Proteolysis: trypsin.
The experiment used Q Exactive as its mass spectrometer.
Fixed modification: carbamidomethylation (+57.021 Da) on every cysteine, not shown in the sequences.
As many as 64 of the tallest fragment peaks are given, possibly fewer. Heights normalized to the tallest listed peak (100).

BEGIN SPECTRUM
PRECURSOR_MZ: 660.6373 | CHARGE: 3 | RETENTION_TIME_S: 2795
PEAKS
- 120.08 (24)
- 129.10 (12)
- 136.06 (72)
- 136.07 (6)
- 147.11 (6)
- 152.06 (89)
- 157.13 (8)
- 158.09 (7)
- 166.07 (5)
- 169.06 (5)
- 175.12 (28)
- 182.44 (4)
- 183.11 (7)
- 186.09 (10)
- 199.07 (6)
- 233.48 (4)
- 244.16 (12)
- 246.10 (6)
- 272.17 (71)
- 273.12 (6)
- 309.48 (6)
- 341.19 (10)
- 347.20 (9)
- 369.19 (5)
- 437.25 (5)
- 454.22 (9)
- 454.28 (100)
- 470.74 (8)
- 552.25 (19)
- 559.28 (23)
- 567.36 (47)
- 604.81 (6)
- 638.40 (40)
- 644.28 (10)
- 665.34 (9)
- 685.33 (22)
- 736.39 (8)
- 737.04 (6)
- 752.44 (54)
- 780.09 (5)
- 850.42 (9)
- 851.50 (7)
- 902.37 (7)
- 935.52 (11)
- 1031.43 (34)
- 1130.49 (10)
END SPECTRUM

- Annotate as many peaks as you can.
  175.12 → y1 +R
272.17 → y2 +P
552.25 → y4 +LS[Phospho]
665.34 → y5 +I
736.39 → y6 +A
850.42 → y7 +N
273.12 → b3 +SGQ
644.28 → b6 +SFH
902.37 → b9 +GNS
1031.43 → b10 +E
1130.49 → b11 +V
158.09 → y1-NH3
341.19 → y3-H3PO4
454.28 → y4-H3PO4
567.36 → y5-H3PO4
638.40 → y6-H3PO4
752.44 → y7-H3PO4
851.50 → y8-H3PO4
186.09 → internal-GQ
120.08 → Imm-F

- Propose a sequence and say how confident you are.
  SGQSFHGNSEVNAILS[Phospho]PR - 0.99

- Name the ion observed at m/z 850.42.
  The ion y7 gives the peak at m/z 850.42; it corresponds to the last 7 residues (NAILSPR), charge 1+.

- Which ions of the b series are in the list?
  b3, b6, b9, b10 and b11.

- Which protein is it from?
  Pumilio homolog 2 (Pum2, Q80U58), residues 67 to 84.

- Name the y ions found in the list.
  y1, y2, y4, y5, y6 and y7.